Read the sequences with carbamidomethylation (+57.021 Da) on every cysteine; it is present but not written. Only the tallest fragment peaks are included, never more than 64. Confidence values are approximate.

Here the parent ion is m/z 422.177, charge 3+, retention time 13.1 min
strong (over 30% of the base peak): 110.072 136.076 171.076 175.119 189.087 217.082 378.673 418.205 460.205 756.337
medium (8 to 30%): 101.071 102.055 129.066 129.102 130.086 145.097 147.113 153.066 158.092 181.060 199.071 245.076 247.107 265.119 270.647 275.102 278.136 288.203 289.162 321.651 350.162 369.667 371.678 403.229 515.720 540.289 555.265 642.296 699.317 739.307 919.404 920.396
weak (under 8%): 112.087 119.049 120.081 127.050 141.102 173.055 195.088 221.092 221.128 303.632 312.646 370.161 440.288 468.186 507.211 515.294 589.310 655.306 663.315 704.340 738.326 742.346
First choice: TDEYGGSHENR (0.99)
PTMs: none
Molecular formula: C50H73N17O22
Bonds covered: 9 of 10
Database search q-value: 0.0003
Source protein: NADPH dehydrogenase (namA, A0AAP3YCL0)
Location: 183-193
Protein's organism: Bacillus amyloliquefaciens
Fragment assignments: 175.12: y1, 289.16: y2, 418.21: y3, 555.27: y4, 278.14: y4^2, 642.30: y5, 321.65: y5^2, 699.32: y6, 350.16: y6^2, 756.34: y7, 378.67: y7^2, 919.40: y8, 460.21: y8^2, 217.08: b2, 158.09: y1-NH3, 312.65: y5-H2O^2, 738.33: y7-H2O, 739.31: y7-NH3, 369.67: y7-H2O^2, 370.16: y7-NH3^2, 515.72: y9-H2O^2, 199.07: b2-H2O, 189.09: a2, 221.09: YG internal, 245.08: DE internal, 468.19: SHEN internal, 102.06: immonium E, 110.07: immonium H, 112.09: immonium R-NH3, 136.08: immonium Y

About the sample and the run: The analysed material came from Bacillus amyloliquefaciens. Experimental condition: strain: Ba168 (CGMCC 6462); material: culture supernatant proteins; medium: inorganic nitrogen medium (glucose, ammonium sulfate); time: 72 h; extract: ammonium sulfate precipitate, tryptic digest. Protease used: trypsin. Measurements were performed with Q Exactive as the instrument.